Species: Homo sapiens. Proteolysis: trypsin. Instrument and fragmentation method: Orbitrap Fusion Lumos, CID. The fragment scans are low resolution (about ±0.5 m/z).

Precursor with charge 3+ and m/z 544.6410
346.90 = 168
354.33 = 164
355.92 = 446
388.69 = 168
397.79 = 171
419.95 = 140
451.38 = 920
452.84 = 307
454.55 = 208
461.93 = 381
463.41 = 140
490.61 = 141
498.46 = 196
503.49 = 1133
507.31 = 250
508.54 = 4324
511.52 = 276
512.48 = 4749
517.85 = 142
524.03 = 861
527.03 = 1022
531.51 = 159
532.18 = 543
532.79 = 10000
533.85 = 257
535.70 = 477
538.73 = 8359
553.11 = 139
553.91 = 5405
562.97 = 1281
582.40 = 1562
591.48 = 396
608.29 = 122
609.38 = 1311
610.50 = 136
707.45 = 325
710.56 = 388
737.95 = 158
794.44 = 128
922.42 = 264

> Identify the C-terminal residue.
Lysine, symbol K.

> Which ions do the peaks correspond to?
355.92 y4++ | 451.38 y1 | 452.84 b6-H2O++ | 461.93 b6++ | 503.49 b7-H2O++ | 507.31 b2 | 508.54 y2 | 512.48 b7++ | 538.73 prec-H2O+++ | 553.91 b8-H2O++ | 562.97 b8++ | 582.40 b9-H2O++ | 609.38 y3 | 610.50 y3 M+1 | 707.45 b4 | 710.56 y4 | 922.42 b6

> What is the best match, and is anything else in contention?
[+304.2071]-TTAESQTTGK[+304.2071]
Confidence: 99%
Other contenders: -

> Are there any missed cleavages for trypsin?
No missed cleavages.

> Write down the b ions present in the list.
b2, b4, b6, b7 and b8.

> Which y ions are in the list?
y1, y2, y3 and y4.